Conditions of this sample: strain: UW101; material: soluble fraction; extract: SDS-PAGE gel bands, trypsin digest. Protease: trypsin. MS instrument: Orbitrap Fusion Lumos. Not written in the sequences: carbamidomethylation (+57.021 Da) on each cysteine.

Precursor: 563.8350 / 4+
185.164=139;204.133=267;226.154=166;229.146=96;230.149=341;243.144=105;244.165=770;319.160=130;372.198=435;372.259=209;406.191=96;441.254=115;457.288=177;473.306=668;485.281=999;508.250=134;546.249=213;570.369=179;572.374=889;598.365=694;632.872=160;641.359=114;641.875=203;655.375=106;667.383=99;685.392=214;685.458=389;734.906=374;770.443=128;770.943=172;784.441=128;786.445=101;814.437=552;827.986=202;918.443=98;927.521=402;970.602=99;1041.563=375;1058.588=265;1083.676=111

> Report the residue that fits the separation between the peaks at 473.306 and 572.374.
That is a gap of 99.068, so it matches valine (V) (residue mass 99.068).

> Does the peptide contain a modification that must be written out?
None to report.

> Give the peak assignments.
485.281: b4
572.374: y5
244.165: y2
598.365: b5
473.306: y4
814.437: b7
372.198: b3
927.521: b8
685.458: y6
1041.563: b9
734.906: b13^2+
230.149: internal TK
685.392: b6
372.259: y3
641.875: b11^2+
827.986: y15^2+
570.369: a5
457.288: a4
226.154: y2-18
632.872: b11-18^2+
784.441: b14^2+
1083.676: y10
243.144: b4^2+
786.445: a7
667.383: b6-18

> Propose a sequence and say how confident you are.
RNTLISELNKIEGVIVTKPK
Confidence: 0.99
Not ruled out: nothing close

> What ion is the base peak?
What appears at m/z 485.281 is b4, namely the first 4 residues (RNTL), charge 1+.

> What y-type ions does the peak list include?
y2, y3, y4, y5, y6, y10 and y15.

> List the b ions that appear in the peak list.
b3, b4, b5, b6, b7, b8, b9, b11, b13 and b14.